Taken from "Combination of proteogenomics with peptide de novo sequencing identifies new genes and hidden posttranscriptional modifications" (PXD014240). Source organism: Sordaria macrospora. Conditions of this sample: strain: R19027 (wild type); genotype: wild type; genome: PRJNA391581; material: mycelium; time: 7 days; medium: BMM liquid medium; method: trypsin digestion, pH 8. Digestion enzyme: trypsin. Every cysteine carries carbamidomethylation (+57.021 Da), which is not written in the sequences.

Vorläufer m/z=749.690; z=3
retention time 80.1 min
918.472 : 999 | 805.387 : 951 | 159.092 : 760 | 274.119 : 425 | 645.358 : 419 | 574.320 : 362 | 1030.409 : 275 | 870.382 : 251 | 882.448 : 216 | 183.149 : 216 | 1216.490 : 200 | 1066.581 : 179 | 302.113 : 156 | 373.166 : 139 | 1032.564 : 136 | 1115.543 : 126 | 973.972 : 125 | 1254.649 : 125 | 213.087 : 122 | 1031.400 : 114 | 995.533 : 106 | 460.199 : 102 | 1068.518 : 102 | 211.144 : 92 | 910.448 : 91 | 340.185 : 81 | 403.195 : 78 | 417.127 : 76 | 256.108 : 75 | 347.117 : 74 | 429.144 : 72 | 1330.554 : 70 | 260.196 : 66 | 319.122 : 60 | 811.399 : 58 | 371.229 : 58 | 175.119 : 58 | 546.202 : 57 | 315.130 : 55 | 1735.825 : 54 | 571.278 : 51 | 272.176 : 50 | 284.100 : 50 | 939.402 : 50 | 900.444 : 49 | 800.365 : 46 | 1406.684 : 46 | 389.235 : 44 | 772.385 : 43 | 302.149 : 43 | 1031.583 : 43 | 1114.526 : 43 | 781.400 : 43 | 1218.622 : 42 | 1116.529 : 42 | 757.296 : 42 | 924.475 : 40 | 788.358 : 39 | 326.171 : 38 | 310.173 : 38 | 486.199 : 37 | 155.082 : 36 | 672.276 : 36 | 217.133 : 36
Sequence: GDDEKPDICWLLCAGQELK
Est. probability: 0.90
Not ruled out: none found
Formula: C96H151N25O33S2 | Calculated monoisotopic mass: 2246.0348 Da | Intensity explained: 64% | Backbone bonds with an ion: 11 of 18 | Protein's organism: Sordaria macrospora | Specificity: one end was not made by the enzyme | Order taken from the database: G1-E4, K5-D7, G15-Q16, L18-K19
Peak assignments:
- imm. W, 159.092
- internal PD, 213.087
- y2, 260.196
- internal IC, 274.119
- internal GQE, 315.130
- internal CW-28, 319.122
- internal PDI, 326.171
- internal CW, 347.117
- y3-18, 371.229
- y3, 389.235
- y7^2, 403.195
- b4, 417.127
- internal ICW, 460.199
- internal PDIC, 486.199
- y5, 574.320
- y6, 645.358
- internal PDICW, 672.276
- b7, 757.296
- y7-17, 788.358
- y7, 805.387
- b8, 870.382
- y8-18, 900.444
- y8, 918.472
- b9, 1030.409
- b10, 1216.490